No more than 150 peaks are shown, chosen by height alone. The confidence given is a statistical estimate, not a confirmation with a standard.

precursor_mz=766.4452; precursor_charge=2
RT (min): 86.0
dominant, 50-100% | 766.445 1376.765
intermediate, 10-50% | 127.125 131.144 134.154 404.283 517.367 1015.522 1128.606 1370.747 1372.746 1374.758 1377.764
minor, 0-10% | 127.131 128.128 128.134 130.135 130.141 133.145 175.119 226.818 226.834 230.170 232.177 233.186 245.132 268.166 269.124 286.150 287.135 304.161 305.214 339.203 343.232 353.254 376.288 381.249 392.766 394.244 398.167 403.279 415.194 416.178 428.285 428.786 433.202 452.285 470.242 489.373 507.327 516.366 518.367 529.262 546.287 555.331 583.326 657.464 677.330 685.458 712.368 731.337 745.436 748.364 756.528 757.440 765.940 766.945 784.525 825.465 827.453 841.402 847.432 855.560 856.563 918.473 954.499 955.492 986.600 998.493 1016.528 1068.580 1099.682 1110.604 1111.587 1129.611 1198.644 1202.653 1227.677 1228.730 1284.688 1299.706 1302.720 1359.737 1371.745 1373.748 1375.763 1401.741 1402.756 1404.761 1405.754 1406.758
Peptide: [TMTpro]-VLPAVAMLEER
Confidence: 99%
Modifications: a TMTpro tag on the N-terminus
Formula: C62[13C]7H119N15[15N]2O19S
Mass error: -0.4 ppm
Share of listed intensity explained: 62%
Bonds covered: 10 of 10
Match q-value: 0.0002
Order taken from the database: none
Fragment ions:
- 766.45: prec^2
- 1015.52: y9
- 404.28: b1
- 1128.61: y10
- 127.13: reporter ion
- 517.37: b2
- 131.14: reporter ion
- 134.15: reporter ion
- 766.95: prec^2+i
- 128.13: reporter ion
- 304.16: y2
- 130.14: reporter ion
- 127.13: reporter ion
- 376.29: a1
- 128.13: reporter ion
- 685.46: b4
- 855.56: b6
- 175.12: y1
- 130.14: reporter ion
- 784.53: b5
- 305.21: tag ion
- 1016.53: y9+i
- 986.60: b7
- 1129.61: y10+i
- 1228.73: b9
- 748.36: y6
- 847.43: y7
- 998.49: y9-17
- 583.33: internal-PAVAML
- 489.37: a2
- 339.20: internal-PAVA
- 133.15: reporter ion
- 918.47: y8
- 470.24: internal-PAVAM
- 1099.68: b8
- 529.26: y4-17
- 546.29: y4
- 287.14: y2-17
- 677.33: y5
- 731.34: y6-17
- 268.17: internal-PAV
- 756.53: a5
- 1111.59: y10-17
- 1110.60: y10-18
- 433.20: y3
- 657.46: a4
- 757.44: prec-18^2
- 416.18: y3-17
- 286.15: y2-18
- 381.25: internal-LPAV
- 245.13: internal-ML
- 856.56: b6+i
- 415.19: y3-18
- 518.37: b2+i

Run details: Protease for the digest: trypsin. Recorded on Orbitrap Fusion Lumos.